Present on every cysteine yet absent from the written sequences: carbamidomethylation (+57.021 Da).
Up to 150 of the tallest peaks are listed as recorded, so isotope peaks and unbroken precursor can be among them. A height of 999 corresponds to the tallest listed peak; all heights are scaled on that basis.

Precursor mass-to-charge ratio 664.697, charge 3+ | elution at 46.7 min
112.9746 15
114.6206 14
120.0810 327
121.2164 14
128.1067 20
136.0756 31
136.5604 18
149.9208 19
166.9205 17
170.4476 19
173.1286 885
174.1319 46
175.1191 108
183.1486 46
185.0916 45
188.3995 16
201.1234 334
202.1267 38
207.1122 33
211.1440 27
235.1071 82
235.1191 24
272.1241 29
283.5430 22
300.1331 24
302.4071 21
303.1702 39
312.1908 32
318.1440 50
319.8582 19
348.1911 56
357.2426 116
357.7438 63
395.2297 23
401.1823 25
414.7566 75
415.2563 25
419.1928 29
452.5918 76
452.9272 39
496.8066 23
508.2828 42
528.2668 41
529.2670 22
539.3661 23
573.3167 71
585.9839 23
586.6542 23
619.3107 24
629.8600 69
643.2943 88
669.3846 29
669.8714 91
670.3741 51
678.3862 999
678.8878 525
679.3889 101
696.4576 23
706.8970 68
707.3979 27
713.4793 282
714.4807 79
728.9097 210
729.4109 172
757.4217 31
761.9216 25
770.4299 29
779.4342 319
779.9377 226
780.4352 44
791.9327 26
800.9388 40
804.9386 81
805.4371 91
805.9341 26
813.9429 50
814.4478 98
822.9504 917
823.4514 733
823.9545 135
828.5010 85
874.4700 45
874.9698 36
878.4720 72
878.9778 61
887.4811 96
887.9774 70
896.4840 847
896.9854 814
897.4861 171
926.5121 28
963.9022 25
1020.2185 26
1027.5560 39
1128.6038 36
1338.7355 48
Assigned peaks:
  175.1191 y1
  713.4793 y6
  357.2426 y6²⁺
  828.5010 y7
  414.7566 y7²⁺
  573.3167 y10²⁺
  629.8600 y11²⁺
  678.3862 y12²⁺
  728.9097 y13²⁺
  779.4342 y14²⁺
  822.9504 y15²⁺
  896.4840 y16²⁺
  201.1234 b2
  348.1911 b3
  696.4576 y6-NH3
  926.5121 y8-NH3
  1027.5560 y9-NH3
  1128.6038 y10-NH3
  1338.7355 y12-NH3
  669.3846 y12-H2O²⁺
  669.8714 y12-NH3²⁺
  770.4299 y14-H2O²⁺
  813.9429 y15-H2O²⁺
  887.4811 y16-H2O²⁺
  619.3107 b6-H2O
  173.1286 a2
  183.1486 int(PL-CO)
  207.1122 int(FS-CO)
  211.1440 int(PL)
  235.1071 int(FS)
  272.1241 int(DGV)
  312.1908 int(TPL)
  528.2668 int(PLTTD)
  643.2943 int(PLTTDD)
  120.0810 immonium F
  174.1319 a2 M+1
  202.1267 b2 M+1
  357.7438 y6²⁺ M+1
  415.2563 y7²⁺ M+1
  529.2670 int(PLTTD) M+1
  670.3741 y12-NH3²⁺ M+1
  678.8878 y12²⁺ M+1
  679.3889 y12²⁺ M+2
  714.4807 y6 M+1
  729.4109 y13²⁺ M+1
  779.9377 y14²⁺ M+1
  780.4352 y14²⁺ M+2
  823.4514 y15²⁺ M+1
  823.9545 y15²⁺ M+2
  887.9774 y16-H2O²⁺ M+1
  896.9854 y16²⁺ M+1
  897.4861 y16²⁺ M+2
Peptide call: SLFSTTPLTTDDGVLLRR (0.99)
Mods: none
Formula: C87H146N24O29
Calculated monoisotopic mass: 1991.0688 Da
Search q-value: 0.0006
Taxon: Homo sapiens
Precursor neutral mass: 1991.069 Da
Order not fixed by the main ion series: S1-L2, T9-D11, G13-R17

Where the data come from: The analysed material came from Homo sapiens. Conditions of this sample: run type: fraction series; material: purified dynactin complex from brain; treatment: BS3 crosslinking; dose: 1.5 mM BS3; time: 2 hours crosslinking at 4 °C; extract: strong cation exchange crosslink enrichment; fraction: SCX fractions 16-17. Protease for the digest: trypsin. Which instrument? Orbitrap Fusion Lumos.